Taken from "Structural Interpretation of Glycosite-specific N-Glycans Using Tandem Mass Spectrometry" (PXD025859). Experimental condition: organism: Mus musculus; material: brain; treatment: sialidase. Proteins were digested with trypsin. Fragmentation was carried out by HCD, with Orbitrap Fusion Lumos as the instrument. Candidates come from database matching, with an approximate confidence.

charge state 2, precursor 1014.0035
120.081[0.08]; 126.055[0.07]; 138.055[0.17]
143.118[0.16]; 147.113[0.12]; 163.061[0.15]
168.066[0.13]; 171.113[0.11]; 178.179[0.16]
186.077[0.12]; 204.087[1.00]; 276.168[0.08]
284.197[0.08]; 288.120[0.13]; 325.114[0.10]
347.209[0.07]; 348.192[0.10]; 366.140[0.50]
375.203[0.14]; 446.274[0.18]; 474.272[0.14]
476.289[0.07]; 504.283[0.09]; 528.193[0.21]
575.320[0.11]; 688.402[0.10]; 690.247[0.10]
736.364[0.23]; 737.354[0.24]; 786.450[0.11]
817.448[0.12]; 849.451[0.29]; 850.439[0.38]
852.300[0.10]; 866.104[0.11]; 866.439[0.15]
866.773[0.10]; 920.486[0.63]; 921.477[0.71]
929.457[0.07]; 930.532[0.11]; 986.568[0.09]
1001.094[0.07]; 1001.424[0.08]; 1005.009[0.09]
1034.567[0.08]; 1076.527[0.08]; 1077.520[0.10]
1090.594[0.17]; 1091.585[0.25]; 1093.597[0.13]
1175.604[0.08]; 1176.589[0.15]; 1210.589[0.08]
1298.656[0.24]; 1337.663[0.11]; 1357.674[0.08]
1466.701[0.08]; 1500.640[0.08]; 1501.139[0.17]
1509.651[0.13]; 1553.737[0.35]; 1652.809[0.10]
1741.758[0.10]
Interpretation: AVGFVSEDEYLEIQ(+0.98)GITR - 99%
Modifications: deamidation on Q14 | Elemental formula: C90H139N21O32 | Monoisotopic mass: 2025.9895 Da | Precursor mass error: +1.5 ppm | Matched intensity: 21% | Backbone bonds with an ion: 12 of 17 | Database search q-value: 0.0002 | Order not shown by the fragments: A1-V2, G3-F4, D8-E9, G15-I16, T17-R18
Identified fragments:
120.081[0.08] immonium F; 126.055[0.07] none; 138.055[0.17] none
143.118[0.16] a2; 147.113[0.12] none; 163.061[0.15] none
168.066[0.13] none; 171.113[0.11] b2; 178.179[0.16] none
186.077[0.12] none; 204.087[1.00] none; 276.168[0.08] y2
284.197[0.08] none; 288.120[0.13] none; 325.114[0.10] none
347.209[0.07] a4; 348.192[0.10] none; 366.140[0.50] none
375.203[0.14] b4; 446.274[0.18] y4; 474.272[0.14] b5
476.289[0.07] none; 504.283[0.09] none; 528.193[0.21] none
575.320[0.11] y5; 688.402[0.10] y6; 690.247[0.10] none
736.364[0.23] none; 737.354[0.24] none; 786.450[0.11] none
817.448[0.12] y7; 849.451[0.29] none; 850.439[0.38] none
852.300[0.10] none; 866.104[0.11] none; 866.439[0.15] none
866.773[0.10] none; 920.486[0.63] none; 921.477[0.71] none
929.457[0.07] none; 930.532[0.11] y8; 986.568[0.09] none
1001.094[0.07] none; 1001.424[0.08] none; 1005.009[0.09] parent-H2O++
1034.567[0.08] none; 1076.527[0.08] none; 1077.520[0.10] none
1090.594[0.17] none; 1091.585[0.25] none; 1093.597[0.13] y9
1175.604[0.08] none; 1176.589[0.15] none; 1210.589[0.08] none
1298.656[0.24] none; 1337.663[0.11] y11; 1357.674[0.08] none
1466.701[0.08] y12; 1500.640[0.08] none; 1501.139[0.17] none
1509.651[0.13] none; 1553.737[0.35] y13; 1652.809[0.10] y14
1741.758[0.10] none